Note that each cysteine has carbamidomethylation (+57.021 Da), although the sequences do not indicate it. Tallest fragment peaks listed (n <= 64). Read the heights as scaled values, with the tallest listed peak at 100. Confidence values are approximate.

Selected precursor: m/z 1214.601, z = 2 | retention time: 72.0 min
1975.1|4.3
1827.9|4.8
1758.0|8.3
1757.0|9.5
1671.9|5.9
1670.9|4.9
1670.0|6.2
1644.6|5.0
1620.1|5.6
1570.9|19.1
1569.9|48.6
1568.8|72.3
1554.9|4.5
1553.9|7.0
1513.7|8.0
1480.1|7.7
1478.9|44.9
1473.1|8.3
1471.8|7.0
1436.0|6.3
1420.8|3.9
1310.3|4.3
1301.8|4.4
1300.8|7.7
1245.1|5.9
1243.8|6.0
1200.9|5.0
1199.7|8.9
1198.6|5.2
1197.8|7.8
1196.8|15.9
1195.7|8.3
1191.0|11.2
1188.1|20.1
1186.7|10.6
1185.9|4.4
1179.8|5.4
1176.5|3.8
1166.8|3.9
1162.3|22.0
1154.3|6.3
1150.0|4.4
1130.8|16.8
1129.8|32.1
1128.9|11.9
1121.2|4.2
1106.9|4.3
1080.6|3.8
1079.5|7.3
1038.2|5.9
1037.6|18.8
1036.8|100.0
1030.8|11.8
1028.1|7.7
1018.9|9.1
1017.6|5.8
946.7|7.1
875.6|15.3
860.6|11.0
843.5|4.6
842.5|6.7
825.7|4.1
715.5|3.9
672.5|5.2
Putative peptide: GLWPFASTPGGGGPEAAGSEQSLVR (confidence 99%)
PTMs: none
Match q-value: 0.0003
Peak annotations: y8 875.6 | y9 946.7 | y10 1017.6 | y12 1243.8 | y13 1300.8 | y16 1471.8 | y17 1568.8 | y18 1670.0 | y19 1757.0 | y20 1827.9 | y21 1975.1 | y22++ 1036.8 | y23++ 1129.8 | b6 672.5 | b8 860.6 | b17 1553.9 | b8-H2O 842.5 | b8-H2O iso1 843.5 | y13 iso1 1301.8 | b17 iso1 1554.9 | y17 iso1 1569.9 | y18 iso1 1670.9 | y19 iso1 1758.0

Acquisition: Organism(s): Mus musculus. Conditions of this sample: run type: fraction series; material: brain; extract: whole proteome, in-gel tryptic digest; fraction: 12. The proteins underwent trypsin digestion. The measurements used LTQ Orbitrap as the mass spectrometer and CID for fragmentation. Fragment masses are of low resolution, good to about 0.5 m/z.